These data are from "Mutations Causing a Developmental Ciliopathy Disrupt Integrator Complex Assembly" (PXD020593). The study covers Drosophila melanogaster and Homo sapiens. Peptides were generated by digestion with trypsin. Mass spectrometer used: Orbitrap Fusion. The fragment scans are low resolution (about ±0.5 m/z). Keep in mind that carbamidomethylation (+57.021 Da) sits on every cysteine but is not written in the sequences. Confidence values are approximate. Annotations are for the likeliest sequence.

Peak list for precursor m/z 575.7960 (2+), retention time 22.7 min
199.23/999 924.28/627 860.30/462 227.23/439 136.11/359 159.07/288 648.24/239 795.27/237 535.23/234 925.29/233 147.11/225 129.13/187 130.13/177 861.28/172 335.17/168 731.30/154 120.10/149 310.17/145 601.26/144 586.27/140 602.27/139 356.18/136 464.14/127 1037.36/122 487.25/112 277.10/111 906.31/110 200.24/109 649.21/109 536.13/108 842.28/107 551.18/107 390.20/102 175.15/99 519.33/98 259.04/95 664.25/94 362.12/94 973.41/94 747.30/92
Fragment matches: 129.13 [y1-18]; 147.11 [y1]; 199.23 [a2]; 227.23 [b2]; 335.17 [y3]; 356.18 [b3]; 464.14 [y4]; 519.33 [y9^2+]; 535.23 [y5]; 536.13 [y5 iso1]; 648.24 [y6]; 649.21 [y6 iso1]; 795.27 [y7]; 924.28 [y8]; 925.29 [y8 iso1]; 1037.36 [y9]
Proposed sequence: LLEM[Oxidation]LAEGMK, 98%
Modifications: oxidation on M4
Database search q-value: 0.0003
Source protein: Integrator complex subunit 10 (IntS10, Q9VZM7)
Residues: 153-162
Organism: Drosophila melanogaster
Neutral mass: 1149.577 Da
Residues the ladder does not order: G8-M9